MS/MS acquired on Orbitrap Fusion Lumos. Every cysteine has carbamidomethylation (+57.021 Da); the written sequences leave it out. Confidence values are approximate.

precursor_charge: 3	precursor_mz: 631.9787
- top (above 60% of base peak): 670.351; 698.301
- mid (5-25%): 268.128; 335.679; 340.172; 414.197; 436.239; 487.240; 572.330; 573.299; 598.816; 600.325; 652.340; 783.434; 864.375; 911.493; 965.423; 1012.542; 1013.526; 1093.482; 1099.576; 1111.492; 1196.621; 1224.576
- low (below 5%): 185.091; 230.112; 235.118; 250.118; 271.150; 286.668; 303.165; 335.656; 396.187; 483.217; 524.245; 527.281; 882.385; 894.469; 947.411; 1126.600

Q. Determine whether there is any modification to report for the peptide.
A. Yes, it carries phosphorylation on S3.

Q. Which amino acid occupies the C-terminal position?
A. Lysine (K)

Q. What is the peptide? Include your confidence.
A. RNS[+79.9663]FIPSTQIPHSTTK
Confidence in the match: 0.99

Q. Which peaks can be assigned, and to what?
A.
436.239,y4+
573.299,y5+
670.351,y6+
335.679,y6++
783.434,y7+
911.493,y8+
1012.542,y9+
1099.576,y10+
1196.621,y11+
598.816,y11++
271.150,b2+
698.301,b5+
882.385,b7+
1111.492,b9+
1224.576,b10+
652.340,y6-H2O+
894.469,y8-NH3+
340.172,b3-H3PO4+
487.240,b4-H3PO4+
600.325,b5-H3PO4+
864.375,b7-H2O+
965.423,b8-H2O+
483.217,b8-H2O++
1093.482,b9-H2O+
1126.600,b10-H3PO4+
185.091,PS internal
230.112,TQ internal
235.118,PH internal
414.197,PSTQ internal
524.245,PHSTT internal
527.281,PSTQI internal

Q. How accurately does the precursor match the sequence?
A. Expected m/z 631.9788; deviation -0.2 ppm.

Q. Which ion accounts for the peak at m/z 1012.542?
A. You are looking at y9+ at m/z 1012.542, which corresponds to the last 9 residues (TQIPHSTTK), charge 1+.

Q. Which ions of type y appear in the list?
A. y4, y5, y6, y7, y8, y9, y10 and y11.